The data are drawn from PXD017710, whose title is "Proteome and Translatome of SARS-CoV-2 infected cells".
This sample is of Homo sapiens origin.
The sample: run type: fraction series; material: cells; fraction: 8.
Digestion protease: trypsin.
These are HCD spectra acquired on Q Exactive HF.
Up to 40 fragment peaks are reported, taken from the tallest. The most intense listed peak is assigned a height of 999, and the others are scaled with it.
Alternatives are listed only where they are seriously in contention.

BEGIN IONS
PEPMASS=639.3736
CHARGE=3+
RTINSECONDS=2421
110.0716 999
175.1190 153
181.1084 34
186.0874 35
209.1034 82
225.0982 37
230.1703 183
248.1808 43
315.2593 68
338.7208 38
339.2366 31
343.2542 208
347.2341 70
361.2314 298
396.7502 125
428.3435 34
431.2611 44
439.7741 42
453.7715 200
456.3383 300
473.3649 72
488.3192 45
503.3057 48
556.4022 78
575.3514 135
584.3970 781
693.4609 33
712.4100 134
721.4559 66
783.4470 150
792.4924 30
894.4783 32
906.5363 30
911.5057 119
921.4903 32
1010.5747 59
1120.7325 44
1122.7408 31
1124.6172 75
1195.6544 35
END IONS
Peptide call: [TMT6plex]-LIQHANVQAHSSLIR
ID confidence: confident
Modifications: a TMT 6/10/11-plex tag on the N-terminus | Theoretical neutral mass: 1915.0955 Da | Error: +1.8 ppm | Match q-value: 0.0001 | Order not fixed by the main ion series: S12-I14
Fragment matches: 110.0716 Imm-H; 175.1190 y1; 181.1084 int HA-CO; 186.0874 int AN; 209.1034 int HA; 225.0982 int HS; 230.1703 intact tag; 315.2593 a1; 343.2542 b1; 361.2314 b4²⁺; 396.7502 b5²⁺; 428.3435 a2; 453.7715 b6²⁺; 456.3383 b2; 488.3192 y4; 503.3057 b7²⁺; 556.4022 a3; 575.3514 y5; 584.3970 b3; 693.4609 a4; 712.4100 y6; 721.4559 b4; 783.4470 y7; 792.4924 b5; 894.4783 y8-NH3; 906.5363 b6; 911.5057 y8; 1010.5747 y9; 1124.6172 y10; 1195.6544 y11